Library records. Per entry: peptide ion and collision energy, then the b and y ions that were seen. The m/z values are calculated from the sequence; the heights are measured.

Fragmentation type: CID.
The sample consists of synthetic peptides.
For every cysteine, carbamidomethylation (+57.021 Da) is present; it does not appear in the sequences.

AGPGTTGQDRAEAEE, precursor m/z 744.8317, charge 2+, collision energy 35
277.103 5 y2
348.140 10 y3
477.183 1 y4
485.235 13 b6
506.744 5 b11^2
548.220 13 y5
553.241 2 y10^2
571.265 9 b12^2
603.765 8 y11^2
606.784 31 b13^2
632.276 2 y12^2
670.315 4 b8
671.305 100 b14^2
704.321 8 y6
709.313 3 y14^2
785.342 4 b9
819.348 15 y7
941.444 5 b10
947.406 3 y8
1004.428 40 y9
1012.481 13 b11
1105.476 5 y10
1141.523 35 b12
1212.560 31 b13
1341.603 8 b14

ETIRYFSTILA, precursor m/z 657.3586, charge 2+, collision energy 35
203.139 11 y2
316.223 4 y3
417.271 2 y4
500.283 10 b4
504.303 5 y5
542.313 17 y9^2
556.293 100 b9^2
592.837 2 y10^2
612.835 88 b10^2
663.346 2 b5
810.414 14 b6
814.435 2 y7
897.446 5 b7
970.536 1 y8
998.494 18 b8
1111.578 78 b9

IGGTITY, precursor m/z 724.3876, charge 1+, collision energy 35
228.134 8 b3
283.129 15 y2
329.182 60 b4
396.213 40 y3
442.266 100 b5
497.261 31 y4
543.314 99 b6
611.304 3 y6

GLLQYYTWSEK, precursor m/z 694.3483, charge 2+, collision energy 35
276.155 3 y2
284.197 13 b3
363.187 28 y3
412.255 10 b4
549.267 37 y4
552.753 17 y8^2
575.319 30 b5
609.295 81 y9^2
650.314 42 y5
665.838 13 y10^2
738.382 21 b6
813.378 85 y6
839.430 16 b7
976.441 100 y7
1025.509 22 b8
1104.500 47 y8
1112.541 5 b9
1217.584 8 y9
1241.584 6 b10

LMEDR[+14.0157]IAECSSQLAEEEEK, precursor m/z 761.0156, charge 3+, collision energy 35
245.132 2 b2
276.155 4 y2
367.664 2 y6^2
374.174 8 b3
386.705 2 b6^2
405.198 9 y3
422.223 2 b7^2
424.206 4 y7^2
486.745 4 b8^2
488.235 5 y8^2
489.201 4 b4
531.751 9 y9^2
534.241 23 y4
566.760 7 b9^2
575.267 6 y10^2
610.276 8 b10^2
653.792 19 b11^2
655.282 17 y11^2
659.318 13 b5
663.283 33 y5
717.821 100 b12^2
719.804 26 y12^2
734.320 81 y6
755.322 3 y13^2
772.402 5 b6
774.363 30 b13^2
809.882 16 b14^2
811.864 3 y14^2
843.439 6 b7
847.404 28 y7
874.403 16 b15^2
896.923 5 y15^2
938.924 14 b16^2
954.436 8 y16^2
972.482 14 b8
975.463 18 y8
1003.446 8 b17^2
1018.958 15 y17^2
1062.495 9 y9
1067.967 22 b18^2
1084.478 2 y18^2
1132.513 7 b9
1149.527 7 y10
1219.545 3 b10
1306.577 3 b11
1309.558 2 y11
1434.635 2 b12

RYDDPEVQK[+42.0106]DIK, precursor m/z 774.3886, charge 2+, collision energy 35
260.197 5 y2
375.224 2 y3
435.199 12 b3
545.329 4 y4
550.226 88 b4
587.280 2 b9^2
644.794 2 b10^2
673.388 3 y5
701.336 2 b11^2
875.389 8 b7
998.552 100 y8
1003.448 6 b8
1113.579 12 y9
1173.553 4 b9
1228.606 1 y10
1288.580 28 b10
1401.664 7 b11

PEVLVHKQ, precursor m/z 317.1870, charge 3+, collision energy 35
147.076 16 y1
206.619 35 y3^2
227.103 27 b2
256.153 7 y4^2
275.171 18 y2
326.171 24 b3
338.195 14 b6^2
362.229 61 y6^2
402.242 45 b7^2
412.230 100 y3
426.751 46 y7^2
439.255 57 b4
511.299 17 y4
538.324 7 b5
624.383 4 y5